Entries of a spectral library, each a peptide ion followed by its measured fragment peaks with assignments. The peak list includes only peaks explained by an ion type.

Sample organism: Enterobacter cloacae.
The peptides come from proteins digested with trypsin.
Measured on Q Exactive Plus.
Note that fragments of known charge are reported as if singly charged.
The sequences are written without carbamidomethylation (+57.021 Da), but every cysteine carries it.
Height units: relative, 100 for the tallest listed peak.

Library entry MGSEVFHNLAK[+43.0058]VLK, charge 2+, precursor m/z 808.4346
120.081 13 imm F
129.103 49 y1-H2O
130.087 16 y1-NH3
147.113 36 y1
242.187 7 y2-H2O
260.197 46 y2
274.103 9 internal GSE
276.102 8 b3
359.266 19 y3
373.174 8 internal GSEV
387.135 18 b4-H2O
405.146 27 b4
476.216 15 a5
486.206 8 b5-H2O
504.216 8 b5
799.927 29 precursor-NH3++
828.538 14 y7
902.380 11 b8
965.597 28 y8
1015.468 18 b9
1086.506 42 b10
1095.632 6 y9-NH3
1112.668 19 y9
1240.574 14 b11-NH3
1257.612 11 b11
1339.643 8 b12-NH3
1615.865 100 precursor
Posterior probability: 90%